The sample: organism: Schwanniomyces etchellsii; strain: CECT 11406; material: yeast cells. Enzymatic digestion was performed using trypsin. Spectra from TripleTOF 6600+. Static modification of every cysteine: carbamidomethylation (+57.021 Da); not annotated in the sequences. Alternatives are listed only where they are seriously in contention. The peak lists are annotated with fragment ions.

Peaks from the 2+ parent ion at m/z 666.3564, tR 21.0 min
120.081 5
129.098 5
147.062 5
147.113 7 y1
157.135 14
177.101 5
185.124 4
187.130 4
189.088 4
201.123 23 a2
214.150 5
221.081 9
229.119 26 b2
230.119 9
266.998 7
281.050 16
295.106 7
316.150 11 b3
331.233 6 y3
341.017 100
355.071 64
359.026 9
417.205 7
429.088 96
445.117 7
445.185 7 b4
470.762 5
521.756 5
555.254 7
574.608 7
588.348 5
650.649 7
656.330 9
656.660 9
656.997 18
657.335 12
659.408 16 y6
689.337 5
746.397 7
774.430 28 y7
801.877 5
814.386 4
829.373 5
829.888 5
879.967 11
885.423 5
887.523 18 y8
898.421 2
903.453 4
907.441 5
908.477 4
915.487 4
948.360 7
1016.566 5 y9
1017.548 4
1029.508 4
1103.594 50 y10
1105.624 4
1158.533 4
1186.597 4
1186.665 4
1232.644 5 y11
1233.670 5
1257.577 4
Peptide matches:
- VESELDSLQAIK (firm)
Modified residues: none; Theoretical neutral mass: 1330.6980 Da; Precursor mass error: +0.2 ppm; Matched intensity: 26%; Cleavages seen: 8 of 11; Neutral mass: 1330.698 Da